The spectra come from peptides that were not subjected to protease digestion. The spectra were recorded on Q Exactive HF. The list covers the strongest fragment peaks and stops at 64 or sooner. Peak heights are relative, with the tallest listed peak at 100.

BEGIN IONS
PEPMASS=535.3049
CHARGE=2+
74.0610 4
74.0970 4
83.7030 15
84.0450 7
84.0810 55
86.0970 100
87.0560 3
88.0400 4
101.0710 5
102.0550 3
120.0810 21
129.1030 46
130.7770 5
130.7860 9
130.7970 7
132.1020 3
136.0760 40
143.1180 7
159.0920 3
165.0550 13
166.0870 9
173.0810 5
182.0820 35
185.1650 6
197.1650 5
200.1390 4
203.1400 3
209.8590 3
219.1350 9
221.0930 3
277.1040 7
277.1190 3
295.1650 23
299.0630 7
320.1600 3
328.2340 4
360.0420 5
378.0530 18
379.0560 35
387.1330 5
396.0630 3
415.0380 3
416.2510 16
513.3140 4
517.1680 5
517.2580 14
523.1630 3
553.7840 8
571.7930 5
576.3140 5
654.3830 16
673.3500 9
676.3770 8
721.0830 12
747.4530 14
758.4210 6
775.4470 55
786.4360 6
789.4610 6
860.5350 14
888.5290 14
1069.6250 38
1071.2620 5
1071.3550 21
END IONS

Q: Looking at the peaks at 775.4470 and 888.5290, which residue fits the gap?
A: Delta = 113.0820; match: leucine or isoleucine (L/I) (residue mass 113.0841).

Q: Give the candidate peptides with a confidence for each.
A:
* KAKQGYVIY (almost certain, 99%)

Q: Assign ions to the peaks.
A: 182.0820 [y1+] | 295.1650 [y2+] | 200.1390 [b2+] | 328.2340 [b3+] | 513.3140 [b5+] | 676.3770 [b6+] | 775.4470 [b7+] | 888.5290 [b8+] | 758.4210 [b7-NH3+] | 747.4530 [a7+] | 860.5350 [a8+] | 320.1600 [int GYV] | 84.0450 [immonium Q-NH3] | 84.0810 [immonium K-NH3] | 86.0970 [immonium L/I] | 101.0710 [immonium Q] | 136.0760 [immonium Y]

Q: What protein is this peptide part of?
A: Large ribosomal subunit protein eL15 (RPL15, P61313), residues 54 to 62.

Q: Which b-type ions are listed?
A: b2, b3, b5, b6, b7 and b8.